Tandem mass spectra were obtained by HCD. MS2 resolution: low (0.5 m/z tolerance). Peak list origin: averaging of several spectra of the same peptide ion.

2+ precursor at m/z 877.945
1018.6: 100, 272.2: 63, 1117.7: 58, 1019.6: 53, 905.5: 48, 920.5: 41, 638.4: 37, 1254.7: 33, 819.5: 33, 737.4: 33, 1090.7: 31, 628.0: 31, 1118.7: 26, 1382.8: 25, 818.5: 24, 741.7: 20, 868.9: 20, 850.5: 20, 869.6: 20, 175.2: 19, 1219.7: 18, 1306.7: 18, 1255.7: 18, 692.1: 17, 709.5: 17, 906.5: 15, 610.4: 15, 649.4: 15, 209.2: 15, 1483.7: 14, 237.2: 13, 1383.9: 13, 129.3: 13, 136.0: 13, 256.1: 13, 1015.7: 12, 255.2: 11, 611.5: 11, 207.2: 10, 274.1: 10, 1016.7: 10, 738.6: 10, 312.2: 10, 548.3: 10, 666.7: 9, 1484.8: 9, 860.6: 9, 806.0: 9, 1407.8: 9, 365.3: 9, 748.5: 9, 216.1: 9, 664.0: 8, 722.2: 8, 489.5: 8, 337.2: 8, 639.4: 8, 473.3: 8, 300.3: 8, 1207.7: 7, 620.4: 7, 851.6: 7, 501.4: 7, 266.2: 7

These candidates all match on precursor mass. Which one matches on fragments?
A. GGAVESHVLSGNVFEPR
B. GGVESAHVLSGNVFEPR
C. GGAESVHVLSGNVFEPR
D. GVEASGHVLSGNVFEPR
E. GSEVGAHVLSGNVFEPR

E - GSEVGAHVLSGNVFEPR.

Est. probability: 99%
Peak assignments: y9 1018.6 | y2 272.2 | y10 1117.7 | y9 iso1 1019.6 | y8 905.5 | b7 638.4 | y11 1254.7 | b8 737.4 | y11++ 628.0 | y10 iso1 1118.7 | y13 1382.8 | y7 818.5 | y14++ 741.7 | parent-H2O++ 868.9 | b9 850.5 | y1 175.2 | y11 iso1 1255.7 | y13++ 692.1 | a8 709.5 | y8 iso1 906.5 | a7 610.4 | b15 1483.7 | y13 iso1 1383.9 | b3-H2O 256.1 | y2-NH3 255.2 | b3 274.1 | b8 iso1 738.6 | y4 548.3 | b15 iso1 1484.8 | y15++ 806.0 | b7 iso1 639.4 | a6 473.3 | b13 1207.7 | b7-H2O 620.4 | b9 iso1 851.6 | b6 501.4